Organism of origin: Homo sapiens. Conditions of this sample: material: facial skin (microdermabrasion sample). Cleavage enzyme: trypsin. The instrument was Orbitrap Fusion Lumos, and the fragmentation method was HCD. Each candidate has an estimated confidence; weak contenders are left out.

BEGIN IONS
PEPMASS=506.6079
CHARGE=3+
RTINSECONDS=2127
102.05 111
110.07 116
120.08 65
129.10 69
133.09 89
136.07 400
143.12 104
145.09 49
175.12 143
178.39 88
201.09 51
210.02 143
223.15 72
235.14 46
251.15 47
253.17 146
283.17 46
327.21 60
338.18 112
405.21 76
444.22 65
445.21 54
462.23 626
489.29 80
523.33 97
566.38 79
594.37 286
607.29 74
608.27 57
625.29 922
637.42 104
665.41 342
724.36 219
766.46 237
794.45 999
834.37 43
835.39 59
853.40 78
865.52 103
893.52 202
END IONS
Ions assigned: 175.12 y1; 405.21 y3; 462.23 y4; 625.29 y5; 724.36 y6; 853.40 y7; 327.21 b2; 523.33 b4; 594.37 b5; 665.41 b6; 794.45 b7; 893.52 b8; 444.22 y4-H2O; 445.21 y4-NH3; 607.29 y5-H2O; 608.27 y5-NH3; 835.39 y7-H2O; 253.17 b4-H2O++; 143.12 a1; 566.38 a5; 637.42 a6; 766.46 a7; 865.52 a8; 201.09 int. AE; 102.05 imm E; 136.07 imm Y
Top hit: [Carbamidomethyl]-LRPVAAEVYGTER
Confidence in the match: 0.50